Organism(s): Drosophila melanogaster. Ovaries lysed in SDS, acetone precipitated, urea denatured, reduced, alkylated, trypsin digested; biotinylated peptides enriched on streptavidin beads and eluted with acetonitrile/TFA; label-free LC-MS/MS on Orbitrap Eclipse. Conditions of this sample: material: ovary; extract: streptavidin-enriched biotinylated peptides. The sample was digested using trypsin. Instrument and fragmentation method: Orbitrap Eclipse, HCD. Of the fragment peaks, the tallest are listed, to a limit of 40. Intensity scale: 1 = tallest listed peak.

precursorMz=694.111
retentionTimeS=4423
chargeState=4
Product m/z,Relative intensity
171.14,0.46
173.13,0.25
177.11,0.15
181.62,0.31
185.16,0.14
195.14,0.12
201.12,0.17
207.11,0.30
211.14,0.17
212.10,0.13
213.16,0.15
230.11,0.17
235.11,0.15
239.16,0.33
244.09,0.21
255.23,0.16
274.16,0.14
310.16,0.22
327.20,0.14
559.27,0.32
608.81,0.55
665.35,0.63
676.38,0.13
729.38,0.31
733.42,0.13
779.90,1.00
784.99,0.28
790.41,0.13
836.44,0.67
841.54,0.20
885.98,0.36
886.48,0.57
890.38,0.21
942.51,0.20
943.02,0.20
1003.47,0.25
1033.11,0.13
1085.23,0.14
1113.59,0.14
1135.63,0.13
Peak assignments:
559.27,y9++
608.81,y10++
665.35,y11++
729.38,y12++
779.90,y13++
836.44,y14++
885.98,y15++
942.51,y16++
235.11,b2
890.38,b8
1003.47,b9
207.11,a2
173.13,int. SL-CO
185.16,int. LV-CO
201.12,int. SL
212.10,int. NP
213.16,int. LV
230.11,int. TQ
244.09,int. EN
886.48,y15++ M+1
Best match: AYENPDSLLVLTQIVMSDRPVQER
Conf.: 90%
Modified residues: none | Molecular formula: C120H197N33O40S | Monoisotopic mass: 2772.4116 Da | Neutral mass: 2772.415 Da